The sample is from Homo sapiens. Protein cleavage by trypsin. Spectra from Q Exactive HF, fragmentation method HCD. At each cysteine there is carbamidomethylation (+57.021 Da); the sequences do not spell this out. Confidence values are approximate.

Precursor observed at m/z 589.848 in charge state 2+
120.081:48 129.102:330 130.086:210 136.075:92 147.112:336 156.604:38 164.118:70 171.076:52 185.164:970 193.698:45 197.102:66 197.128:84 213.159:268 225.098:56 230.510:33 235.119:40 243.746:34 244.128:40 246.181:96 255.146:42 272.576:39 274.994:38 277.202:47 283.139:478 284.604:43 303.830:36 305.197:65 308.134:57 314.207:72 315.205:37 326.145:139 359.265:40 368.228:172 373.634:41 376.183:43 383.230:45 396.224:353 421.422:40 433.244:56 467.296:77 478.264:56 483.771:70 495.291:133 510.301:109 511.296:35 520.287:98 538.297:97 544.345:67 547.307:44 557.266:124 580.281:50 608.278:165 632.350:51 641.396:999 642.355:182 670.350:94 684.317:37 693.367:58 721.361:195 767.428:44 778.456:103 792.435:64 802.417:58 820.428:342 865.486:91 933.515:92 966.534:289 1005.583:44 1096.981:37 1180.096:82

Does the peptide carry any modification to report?
No, there is none to report.

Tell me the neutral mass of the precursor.
Using (m/z − 1.00728) × 2, the mass is 1177.681 Da.

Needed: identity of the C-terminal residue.
It is lysine (K).

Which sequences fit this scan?
- VITSHPGQIVK (prob. 0.99)

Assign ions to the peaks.
- 129.102: y1-H2O
- 130.086: y1-NH3
- 147.112: y1
- 185.164: a2
- 197.102: internal-SH-CO
- 213.159: b2
- 225.098: internal-SH
- 235.119: internal-HP
- 246.181: y2
- 283.139: internal-PGQ
- 308.134: internal-TSH-H2O
- 314.207: b3
- 326.145: internal-TSH
- 359.265: y3
- 383.230: b4-H2O
- 396.224: internal-PGQI
- 433.244: y8 2+
- 483.771: y9 2+
- 495.291: internal-PGQIV
- 510.301: a5
- 520.287: b5-H2O
- 538.297: b5
- 544.345: y5
- 641.396: y6
- 778.456: y7
- 792.435: a8
- 802.417: b8-H2O
- 820.428: b8
- 865.486: y8
- 933.515: b9
- 966.534: y9